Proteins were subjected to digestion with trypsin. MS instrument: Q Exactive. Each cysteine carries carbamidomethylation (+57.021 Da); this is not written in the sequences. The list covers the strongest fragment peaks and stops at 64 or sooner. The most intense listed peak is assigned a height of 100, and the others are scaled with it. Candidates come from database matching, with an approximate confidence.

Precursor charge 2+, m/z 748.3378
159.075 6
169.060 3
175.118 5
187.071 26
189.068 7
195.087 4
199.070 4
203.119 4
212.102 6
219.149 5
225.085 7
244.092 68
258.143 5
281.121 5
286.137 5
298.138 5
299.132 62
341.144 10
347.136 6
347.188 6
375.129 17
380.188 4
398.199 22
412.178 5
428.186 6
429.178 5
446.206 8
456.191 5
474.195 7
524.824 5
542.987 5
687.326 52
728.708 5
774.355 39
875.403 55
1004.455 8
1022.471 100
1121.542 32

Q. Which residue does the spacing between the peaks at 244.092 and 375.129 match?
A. Measured gap 131.037 versus residue mass 131.040: a match to methionine (M).

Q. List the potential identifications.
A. GEGMVFTSPNEAEK
Conf.: very strong
Competing matches: -

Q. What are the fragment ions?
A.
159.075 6 a2
169.060 3 b2-H2O
175.118 5 ?
187.071 26 b2
189.068 7 int(GM)
195.087 4 ?
199.070 4 ?
203.119 4 ?
212.102 6 int(PN)
219.149 5 ?
225.085 7 ?
244.092 68 b3
258.143 5 y2-H2O
281.121 5 int(SPN-H2O)
286.137 5 int(TSP)
298.138 5 ?
299.132 62 int(SPN)
341.144 10 int(PNE)
347.136 6 a4
347.188 6 y3
375.129 17 b4
380.188 4 ?
398.199 22 ?
412.178 5 int(PNEA)
428.186 6 ?
429.178 5 ?
446.206 8 a5
456.191 5 b5-H2O
474.195 7 b5
524.824 5 ?
542.987 5 ?
687.326 52 y6
728.708 5 ?
774.355 39 y7
875.403 55 y8
1004.455 8 y9-H2O
1022.471 100 y9
1121.542 32 y10